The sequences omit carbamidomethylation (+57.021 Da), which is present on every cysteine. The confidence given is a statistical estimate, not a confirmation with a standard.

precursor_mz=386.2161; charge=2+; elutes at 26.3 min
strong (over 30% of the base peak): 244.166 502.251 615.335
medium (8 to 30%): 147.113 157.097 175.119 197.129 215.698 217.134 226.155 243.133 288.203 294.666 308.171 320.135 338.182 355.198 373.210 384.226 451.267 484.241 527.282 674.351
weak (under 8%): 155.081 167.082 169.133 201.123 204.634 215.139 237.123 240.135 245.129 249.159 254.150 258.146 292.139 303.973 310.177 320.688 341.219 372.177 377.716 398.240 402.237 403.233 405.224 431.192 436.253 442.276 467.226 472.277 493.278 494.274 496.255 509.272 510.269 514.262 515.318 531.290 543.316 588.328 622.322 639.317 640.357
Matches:
1) GVIEEPK 0.99
Modified residues: none
Mass error: +0.3 ppm
Explained intensity: 51%
Bond coverage: 5 of 6
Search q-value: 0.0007
Source protein: Glucose-induced degradation protein 8 homolog (GID8, Q32L52)
Protein positions: 222-228
Protein's organism: Bos taurus
Observed mass: 770.418 Da
Annotation: y1+ at 147.11, y2+ at 244.17, y3+ at 373.21, y4+ at 502.25, y5+ at 615.34, y5++ at 308.17, b2+ at 157.10, y2-H2O+ at 226.16, y3-H2O+ at 355.20, y4-H2O+ at 484.24, internal IE-CO at 215.14, internal IE at 243.13, internal IEE at 372.18

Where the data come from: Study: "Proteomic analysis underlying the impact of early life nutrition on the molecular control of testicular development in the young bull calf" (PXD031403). Organism(s): Bos taurus. Sample details: material: testes parenchyma. The digestion used trypsin. Setup: Q Exactive, HCD.